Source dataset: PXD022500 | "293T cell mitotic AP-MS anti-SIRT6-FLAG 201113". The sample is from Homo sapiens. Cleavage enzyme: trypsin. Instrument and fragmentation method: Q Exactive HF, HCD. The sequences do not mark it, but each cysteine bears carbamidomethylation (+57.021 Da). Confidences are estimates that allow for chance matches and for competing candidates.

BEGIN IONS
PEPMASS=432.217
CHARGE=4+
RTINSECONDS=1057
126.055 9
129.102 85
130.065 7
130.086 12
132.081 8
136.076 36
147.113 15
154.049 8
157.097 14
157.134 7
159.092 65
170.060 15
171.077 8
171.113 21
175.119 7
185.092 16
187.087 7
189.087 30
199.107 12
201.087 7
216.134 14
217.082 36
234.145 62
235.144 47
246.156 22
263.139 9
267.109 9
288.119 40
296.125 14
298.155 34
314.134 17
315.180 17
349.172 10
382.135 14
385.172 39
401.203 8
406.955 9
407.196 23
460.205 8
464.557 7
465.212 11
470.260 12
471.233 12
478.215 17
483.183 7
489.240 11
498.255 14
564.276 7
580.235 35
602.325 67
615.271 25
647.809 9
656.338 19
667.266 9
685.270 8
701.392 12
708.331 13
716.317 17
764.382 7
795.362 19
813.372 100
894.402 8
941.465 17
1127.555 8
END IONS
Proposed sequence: TPSEALWKPTHEDSK
Confidence: confident, 99%
Chemical formula: C76H116N20O26
Calculated mass: 1724.8370 Da
Share of listed intensity explained: 60%
Backbone bonds with an ion: 12 of 14
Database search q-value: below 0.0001
Source protein: General transcription factor 3C polypeptide 4 (GTF3C4, Q9UKN8)
Position in protein: 591-605
Observed mass: 1724.839 Da
Stretches of unproven order: S3-E4, A5-L6
Explained peaks: 129.102 (y1-H2O); 130.086 (y1-NH3); 147.113 (y1); 159.092 (immonium W); 171.113 (a2); 199.107 (b2); 216.134 (y2-H2O); 234.145 (y2); 288.119 (internal SEA); 296.125 (internal PSE-H2O); 314.134 (internal PSE); 349.172 (y3); 382.135 (internal HED); 385.172 (internal PSEA); 401.203 (internal SEAL); 406.955 (y14^4); 460.205 (y4-H2O); 465.212 (internal PTHE); 471.233 (y8^2); 478.215 (y4); 483.183 (internal THED); 498.255 (internal PSEAL); 564.276 (y9^2); 580.235 (internal PTHED); 615.271 (y5); 656.338 (y11^2); 667.266 (internal PTHEDS); 716.317 (y6); 764.382 (y13^2); 795.362 (y7-H2O); 813.372 (y7); 941.465 (y8); 1127.555 (y9)